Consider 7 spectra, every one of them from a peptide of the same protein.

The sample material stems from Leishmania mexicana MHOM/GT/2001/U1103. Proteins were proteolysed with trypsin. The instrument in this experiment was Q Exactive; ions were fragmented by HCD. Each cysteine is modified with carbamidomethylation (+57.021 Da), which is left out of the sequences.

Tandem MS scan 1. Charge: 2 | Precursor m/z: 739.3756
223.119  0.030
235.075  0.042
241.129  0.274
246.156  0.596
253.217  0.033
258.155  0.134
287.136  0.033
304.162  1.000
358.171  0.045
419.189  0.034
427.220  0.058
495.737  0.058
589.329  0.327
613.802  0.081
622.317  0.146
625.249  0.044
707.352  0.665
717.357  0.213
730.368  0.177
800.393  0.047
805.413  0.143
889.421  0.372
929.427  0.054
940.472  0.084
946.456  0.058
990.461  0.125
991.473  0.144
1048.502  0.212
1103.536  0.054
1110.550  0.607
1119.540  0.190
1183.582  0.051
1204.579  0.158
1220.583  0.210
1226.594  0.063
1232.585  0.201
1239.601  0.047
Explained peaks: y2 = 246.16, y5 = 589.33, y8 = 991.47, y9 = 1048.50, y10 = 1119.54, y11 = 1220.58, b2 = 258.16, b8 = 889.42, b9 = 990.46, b9²⁺ = 495.74, b10 = 1103.54, b11 = 1232.59, y3-NH3 = 358.17, b2-NH3 = 241.13, precursor-H2O²⁺ = 730.37
Peptide matches:
1. TRTAGWTDTIEAR (prob. 99%)

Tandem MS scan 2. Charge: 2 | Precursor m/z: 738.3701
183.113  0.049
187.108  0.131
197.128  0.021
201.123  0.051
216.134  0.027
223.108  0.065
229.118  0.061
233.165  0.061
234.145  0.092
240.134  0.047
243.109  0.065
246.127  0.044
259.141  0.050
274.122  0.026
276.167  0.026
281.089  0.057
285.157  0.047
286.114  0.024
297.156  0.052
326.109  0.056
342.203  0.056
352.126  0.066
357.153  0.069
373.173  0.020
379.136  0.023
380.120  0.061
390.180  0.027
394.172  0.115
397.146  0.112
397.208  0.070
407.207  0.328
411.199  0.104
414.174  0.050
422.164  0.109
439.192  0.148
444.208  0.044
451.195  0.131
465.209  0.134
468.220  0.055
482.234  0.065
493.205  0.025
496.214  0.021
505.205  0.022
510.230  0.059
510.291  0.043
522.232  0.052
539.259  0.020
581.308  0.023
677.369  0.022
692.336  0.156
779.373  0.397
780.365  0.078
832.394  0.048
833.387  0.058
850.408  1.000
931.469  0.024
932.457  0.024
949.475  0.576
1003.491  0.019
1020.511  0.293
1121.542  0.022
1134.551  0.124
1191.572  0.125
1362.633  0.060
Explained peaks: y2 = 276.17, y3 = 407.21, y4 = 522.23, y6 = 692.34, y7 = 779.37, y8 = 850.41, y9 = 949.48, y10 = 1020.51, y11 = 1134.55, y12 = 1191.57, y14 = 1362.63, b3 = 285.16, y2-NH3 = 259.14, y3-NH3 = 390.18, y4-NH3 = 505.21, y8-H2O = 832.39, y8-NH3 = 833.39, y9-H2O = 931.47, y9-NH3 = 932.46, y10-NH3 = 1003.49, b5-NH3 = 439.19, b6-NH3 = 510.23, int LD-CO = 201.12, int LD = 229.12, int GNA = 243.11, int NGN = 286.11, int NGNA = 357.15, int SGLD = 373.17
Peptide matches:
1. IGNGNAVASGLDMTR (prob. 99%)

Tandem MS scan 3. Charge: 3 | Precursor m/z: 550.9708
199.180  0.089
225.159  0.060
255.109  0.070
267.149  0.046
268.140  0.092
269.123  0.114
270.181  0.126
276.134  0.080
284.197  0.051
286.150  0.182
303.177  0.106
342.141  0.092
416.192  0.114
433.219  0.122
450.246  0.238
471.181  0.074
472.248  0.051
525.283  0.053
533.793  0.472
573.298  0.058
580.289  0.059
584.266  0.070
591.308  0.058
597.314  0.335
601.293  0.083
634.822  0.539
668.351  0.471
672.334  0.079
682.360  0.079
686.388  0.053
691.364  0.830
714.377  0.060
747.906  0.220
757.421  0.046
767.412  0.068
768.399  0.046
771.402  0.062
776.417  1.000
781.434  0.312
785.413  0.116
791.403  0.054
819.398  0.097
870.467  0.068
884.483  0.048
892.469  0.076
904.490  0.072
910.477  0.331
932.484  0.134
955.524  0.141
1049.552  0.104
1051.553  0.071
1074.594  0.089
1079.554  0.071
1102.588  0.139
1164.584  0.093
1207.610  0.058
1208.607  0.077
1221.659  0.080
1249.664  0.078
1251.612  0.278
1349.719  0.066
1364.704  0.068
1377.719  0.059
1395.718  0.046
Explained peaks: y2 = 303.18, y3 = 450.25, y4 = 597.31, y5 = 668.35, y6 = 781.43, y7 = 910.48, y8²⁺ = 533.79, y9²⁺ = 591.31, y10²⁺ = 634.82, y11²⁺ = 691.36, y12²⁺ = 747.91, y13²⁺ = 776.42, b3 = 270.18, b8 = 870.47, y2-NH3 = 286.15, y3-NH3 = 433.22, y4-NH3 = 580.29, y7-H2O = 892.47, y8-NH3 = 1049.55, y8-NH3²⁺ = 525.28, y9-NH3 = 1164.58, y10-NH3 = 1251.61, y11-NH3 = 1364.70, y11-H2O²⁺ = 682.36, y13-H2O²⁺ = 767.41, int FQ = 276.13, int GIL = 284.20, int LSDR = 472.25
Peptide matches:
1. VGILSDRELAFFQR (prob. 99%)

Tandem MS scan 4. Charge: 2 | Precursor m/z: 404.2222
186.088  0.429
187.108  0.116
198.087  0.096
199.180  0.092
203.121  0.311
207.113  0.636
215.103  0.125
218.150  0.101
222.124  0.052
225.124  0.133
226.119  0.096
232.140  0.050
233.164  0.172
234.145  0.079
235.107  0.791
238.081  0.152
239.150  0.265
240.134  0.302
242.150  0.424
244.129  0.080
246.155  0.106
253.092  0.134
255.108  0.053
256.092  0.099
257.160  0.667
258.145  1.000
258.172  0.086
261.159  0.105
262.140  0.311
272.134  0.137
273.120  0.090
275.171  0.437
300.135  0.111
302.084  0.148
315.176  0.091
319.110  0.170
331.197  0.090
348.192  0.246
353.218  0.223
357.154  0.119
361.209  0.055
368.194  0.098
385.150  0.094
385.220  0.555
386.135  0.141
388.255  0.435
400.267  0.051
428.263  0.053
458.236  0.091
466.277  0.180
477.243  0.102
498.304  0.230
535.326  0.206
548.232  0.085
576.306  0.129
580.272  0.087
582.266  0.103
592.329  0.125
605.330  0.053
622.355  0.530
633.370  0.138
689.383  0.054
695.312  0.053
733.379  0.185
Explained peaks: y2 = 275.17, y3 = 388.26, y4 = 535.33, y5 = 622.36, b2 = 186.09, b3 = 273.12, y2-H2O = 257.16, y2-NH3 = 258.15, y5-NH3 = 605.33, b3-H2O = 255.11, b3-NH3 = 256.09, int SFL = 348.19
Peptide matches:
1. GQSFLQK (prob. 90%)

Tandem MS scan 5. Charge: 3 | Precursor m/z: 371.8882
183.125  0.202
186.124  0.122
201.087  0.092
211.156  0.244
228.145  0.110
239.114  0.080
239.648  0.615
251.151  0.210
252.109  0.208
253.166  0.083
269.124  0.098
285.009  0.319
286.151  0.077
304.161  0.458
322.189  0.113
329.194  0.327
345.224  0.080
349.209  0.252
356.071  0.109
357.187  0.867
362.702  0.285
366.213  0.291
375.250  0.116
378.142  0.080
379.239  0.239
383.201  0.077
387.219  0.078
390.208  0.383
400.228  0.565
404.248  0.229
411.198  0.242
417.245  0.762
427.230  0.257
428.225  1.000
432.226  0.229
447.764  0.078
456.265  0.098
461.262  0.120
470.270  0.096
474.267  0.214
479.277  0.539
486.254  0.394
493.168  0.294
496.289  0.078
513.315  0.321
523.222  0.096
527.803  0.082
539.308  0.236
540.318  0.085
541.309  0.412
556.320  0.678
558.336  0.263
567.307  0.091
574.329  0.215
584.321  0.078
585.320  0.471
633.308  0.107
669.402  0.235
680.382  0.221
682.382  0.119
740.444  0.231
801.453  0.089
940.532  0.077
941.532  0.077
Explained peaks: y2 = 304.16, y3 = 417.25, y6²⁺ = 379.24, y8²⁺ = 479.28, b2 = 228.15, b3 = 357.19, b4 = 428.23, b5 = 541.31, b6²⁺ = 349.21, b8²⁺ = 470.27, y2-H2O = 286.15, y4-NH3 = 556.32, y5-NH3 = 669.40, y6-NH3 = 740.44, b4-NH3 = 411.20, b6-NH3 = 680.38, b8-H2O²⁺ = 461.26, a3 = 329.19, a4 = 400.23, a5 = 513.32, precursor-NH3³⁺ = 366.21, int AE = 201.09
Peptide matches:
1. RAEALRIER (prob. 99%)

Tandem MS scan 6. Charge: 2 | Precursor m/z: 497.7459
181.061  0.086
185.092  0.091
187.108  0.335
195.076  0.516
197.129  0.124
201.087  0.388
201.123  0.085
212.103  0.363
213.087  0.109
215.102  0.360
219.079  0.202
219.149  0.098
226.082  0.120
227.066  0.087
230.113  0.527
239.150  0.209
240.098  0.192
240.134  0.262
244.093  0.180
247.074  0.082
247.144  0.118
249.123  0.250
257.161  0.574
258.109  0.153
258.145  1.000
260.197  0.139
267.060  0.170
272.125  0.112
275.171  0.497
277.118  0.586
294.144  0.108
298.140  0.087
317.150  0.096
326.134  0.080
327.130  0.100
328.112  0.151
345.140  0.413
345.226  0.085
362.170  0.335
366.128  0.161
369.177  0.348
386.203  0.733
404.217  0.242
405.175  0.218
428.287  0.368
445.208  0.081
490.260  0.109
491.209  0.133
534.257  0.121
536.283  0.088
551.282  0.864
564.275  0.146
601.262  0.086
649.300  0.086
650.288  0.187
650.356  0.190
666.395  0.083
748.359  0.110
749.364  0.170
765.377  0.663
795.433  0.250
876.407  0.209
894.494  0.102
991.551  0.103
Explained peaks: y2 = 275.17, y3 = 404.22, y4 = 551.28, y5 = 650.36, y6 = 765.38, b2 = 230.11, b3 = 345.14, y2-H2O = 257.16, y2-NH3 = 258.15, y3-H2O = 386.20, y4-NH3 = 534.26, y7-NH3 = 876.41, b2-H2O = 212.10, b2-NH3 = 213.09, b3-H2O = 327.13, b3-NH3 = 328.11, int DV-CO = 187.11, int DV = 215.10, int VF-CO = 219.15, int EQ-H2O = 240.10, int QD = 244.09, int VF = 247.14, int FE-CO = 249.12, int EQ = 258.11, int FE = 277.12, int DVF = 362.17, int FEQ = 405.18
Peptide matches:
1. TQDVFEQK (prob. 99%)

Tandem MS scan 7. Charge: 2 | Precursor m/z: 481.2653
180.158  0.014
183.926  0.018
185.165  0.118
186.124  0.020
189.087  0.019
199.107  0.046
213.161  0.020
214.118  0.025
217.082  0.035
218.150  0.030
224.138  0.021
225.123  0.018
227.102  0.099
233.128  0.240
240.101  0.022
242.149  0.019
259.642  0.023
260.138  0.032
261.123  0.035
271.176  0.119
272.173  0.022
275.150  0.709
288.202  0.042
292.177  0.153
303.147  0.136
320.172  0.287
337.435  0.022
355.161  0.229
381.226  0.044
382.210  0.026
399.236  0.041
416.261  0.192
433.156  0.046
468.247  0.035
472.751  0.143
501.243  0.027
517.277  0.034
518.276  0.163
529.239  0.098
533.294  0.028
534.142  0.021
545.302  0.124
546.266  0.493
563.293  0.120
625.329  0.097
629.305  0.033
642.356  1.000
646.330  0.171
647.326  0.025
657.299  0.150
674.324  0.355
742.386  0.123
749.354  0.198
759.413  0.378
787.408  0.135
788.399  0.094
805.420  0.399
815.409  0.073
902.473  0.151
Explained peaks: y2 = 288.20, y3 = 416.26, y4 = 545.30, y5 = 642.36, y6 = 805.42, b2 = 320.17, b4 = 546.27, b5 = 674.32, b6 = 787.41, y2-NH3 = 271.18, y3-NH3 = 399.24, y5-NH3 = 625.33, y6-NH3 = 788.40, b2-NH3 = 303.15, b4-NH3 = 529.24, b5-NH3 = 657.30, a2 = 292.18, a5 = 646.33, a6 = 759.41, precursor-NH3²⁺ = 472.75, int PE-CO = 199.11, int PE = 227.10, int YP-CO = 233.13, int QL = 242.15, int YP = 261.12, int PEQ = 355.16, int PEQL = 468.25
Peptide matches:
1. RYPEQLR (prob. 99%)

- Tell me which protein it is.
  Trichohyalin-plectin-homology domain-containing protein (LMXM_13_1110, E9APD5).

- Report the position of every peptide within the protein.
  IGNGNAVASGLDMTR (14-28), VGILSDRELAFFQR (29-42), TRTAGWTDTIEAR (72-84), TQDVFEQK (338-345), GQSFLQK (346-352), RYPEQLR (429-435), RAEALRIER (446-454).

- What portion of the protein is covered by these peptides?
  The peptides include 73 of the 516 residues of the protein (14%).